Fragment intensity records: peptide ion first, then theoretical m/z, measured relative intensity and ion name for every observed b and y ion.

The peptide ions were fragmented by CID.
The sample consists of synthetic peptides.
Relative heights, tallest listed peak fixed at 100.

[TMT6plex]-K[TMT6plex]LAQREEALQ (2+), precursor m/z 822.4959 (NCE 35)
528.358	8	b_5++
529.285	2	y_9++
587.428	12	b_1
592.879	10	b_6++
657.401	58	b_7++
692.919	66	b_8++
700.512	6	b_2
745.384	8	y_6
749.461	100	b_9++
771.549	6	b_3
873.442	2	y_7
899.608	4	b_4
944.480	7	y_8
1057.564	12	y_9
1313.794	2	b_7
1384.831	3	b_8
1497.915	3	b_9

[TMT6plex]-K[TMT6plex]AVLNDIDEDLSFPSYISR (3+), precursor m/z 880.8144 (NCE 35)
294.218	1	b_1++
329.736	5	b_2++
375.235	2	y_3
379.270	9	b_3++
435.812	9	b_4++
492.834	6	b_5++
538.298	2	y_4
550.347	100	b_6++
587.428	3	b_1
592.801	2	y_10++
606.889	19	b_7++
625.330	4	y_5
658.465	1	b_2
664.403	80	b_8++
714.836	3	y_12++
722.383	64	y_6
728.924	16	b_9++
757.534	5	b_3
786.438	74	b_10++
828.891	6	y_14++
842.980	55	b_11++
869.452	32	y_7
870.618	13	b_4
886.496	7	b_12++
942.455	3	y_16++
956.484	39	y_8
960.030	20	b_13++
1008.556	1	b_14++
1069.568	24	y_9
1099.688	4	b_6
1133.604	3	b_16++
1184.595	13	y_10
1190.146	4	b_17++
1212.772	3	b_7
1233.662	3	b_18++
1313.637	14	y_11
1327.799	2	b_8
1428.664	13	y_12
1456.841	1	b_9
1541.748	12	y_13
1656.775	2	y_14
1770.818	1	y_15
1771.984	2	b_12
1883.902	1	y_16

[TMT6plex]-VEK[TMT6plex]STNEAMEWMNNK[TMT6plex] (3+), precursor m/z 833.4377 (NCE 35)
329.239	2	b_1
376.276	16	y_1
408.273	2	b_3++
458.281	6	b_2
461.244	2	y_5++
490.319	12	y_2
502.313	5	b_5++
559.335	7	b_6++
591.286	4	y_7++
604.362	24	y_3
623.856	25	b_7++
626.804	4	y_8++
659.374	45	b_8++
691.326	4	y_9++
724.895	36	b_9++
735.402	26	y_4
748.347	5	y_10++
789.416	100	b_10++
798.871	2	y_11++
815.539	15	b_3
882.456	36	b_11++
902.571	2	b_4
921.481	24	y_5
947.976	11	b_12++
1003.619	2	b_5
1004.997	15	b_13++
1021.016	4	y_13++
1050.524	11	y_6
1062.019	6	b_14++
1085.537	6	y_14++
1117.662	2	b_6
1181.564	8	y_7
1246.704	1	b_7
1252.602	7	y_8
1317.741	4	b_8
1448.782	1	b_9
1577.825	2	b_10

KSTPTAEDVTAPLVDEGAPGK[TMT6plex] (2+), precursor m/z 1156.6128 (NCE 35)
376.276	8	y_1
433.297	1	y_2
530.350	61	y_3
586.320	4	b_6
601.387	6	y_4
658.409	19	y_5
715.362	11	b_7
787.451	40	y_6
830.389	67	b_8
902.478	25	y_7
929.457	24	b_9
968.979	2	b_20++
1001.547	11	y_8
1030.505	27	b_10
1092.565	14	y_20++
1101.542	71	b_11
1114.631	4	y_9
1198.595	2	b_12
1211.683	100	y_10
1282.720	26	y_11
1311.679	11	b_13
1383.768	25	y_12
1410.747	16	b_14
1482.837	39	y_13
1525.774	31	b_15
1597.864	12	y_14
1654.817	12	b_16
1711.839	5	b_17
1726.906	3	y_15
1782.876	31	b_18
1797.943	1	y_16
1936.950	2	b_20
1996.044	2	y_18

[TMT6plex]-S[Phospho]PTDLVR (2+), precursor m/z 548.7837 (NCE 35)
175.119	12	y_1
274.187	3	y_2
387.271	72	y_3
397.169	50	b_1
502.298	8	y_4
603.346	1	y_5
700.399	100	y_6
710.296	45	b_4
823.380	15	b_5
922.448	13	b_6

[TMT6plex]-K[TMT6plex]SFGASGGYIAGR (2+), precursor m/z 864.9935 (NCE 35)
303.178	4	y_3
416.262	4	y_4
454.733	2	y_10++
518.813	3	b_6++
528.267	1	y_11++
547.324	5	b_7++
575.835	43	b_8++
579.325	5	y_5
587.428	39	b_1
636.346	5	y_6
657.366	100	b_9++
674.460	12	b_2
693.368	13	y_7
713.908	69	b_10++
749.427	42	b_11++
777.938	29	b_12++
780.400	16	y_8
821.529	20	b_3
878.550	9	b_4
908.458	26	y_10
949.587	15	b_5
1036.619	8	b_6
1055.527	20	y_11
1093.641	4	b_7
1142.559	79	y_12
1150.662	10	b_8
1313.725	17	b_9
1426.809	8	b_10
1497.847	9	b_11
1554.868	17	b_12